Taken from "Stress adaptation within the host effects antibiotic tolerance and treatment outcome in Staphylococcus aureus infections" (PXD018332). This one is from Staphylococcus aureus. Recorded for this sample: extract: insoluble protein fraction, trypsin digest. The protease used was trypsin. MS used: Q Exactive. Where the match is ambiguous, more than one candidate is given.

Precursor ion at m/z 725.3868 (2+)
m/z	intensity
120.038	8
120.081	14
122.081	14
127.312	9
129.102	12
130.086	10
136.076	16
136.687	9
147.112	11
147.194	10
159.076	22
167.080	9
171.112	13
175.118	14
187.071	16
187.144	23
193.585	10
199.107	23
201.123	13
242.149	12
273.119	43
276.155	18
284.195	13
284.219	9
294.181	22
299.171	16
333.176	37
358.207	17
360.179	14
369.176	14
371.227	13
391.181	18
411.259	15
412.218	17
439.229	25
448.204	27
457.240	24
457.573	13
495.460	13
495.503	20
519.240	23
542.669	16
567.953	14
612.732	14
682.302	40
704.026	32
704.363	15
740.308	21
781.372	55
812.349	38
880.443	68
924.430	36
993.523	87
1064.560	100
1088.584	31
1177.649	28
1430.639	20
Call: SANIALVVYADGEK
ID confidence: probable
Molecular formula: C64H104N16O22; Monoisotopic mass: 1448.7511 Da; Protein: Large ribosomal subunit protein uL2 (rplB, P60431); Protein positions: 88-101; Organism: Staphylococcus aureus; Stretches of unproven order: S1-A2
Identified fragments: 147.112 y1, 276.155 y2, 333.176 y3, 448.204 y4, 519.240 y5, 682.302 y6, 781.372 y7, 880.443 y8, 993.523 y9, 1064.560 y10, 1177.649 y11, 159.076 b2, 273.119 b3, 457.240 b5, 129.102 y1-H2O, 130.086 y1-NH3, 369.176 b4-NH3, 439.229 b5-H2O, 187.071 int(AD), 284.195 int(ALV), 299.171 int(ANI), 136.076 immonium Y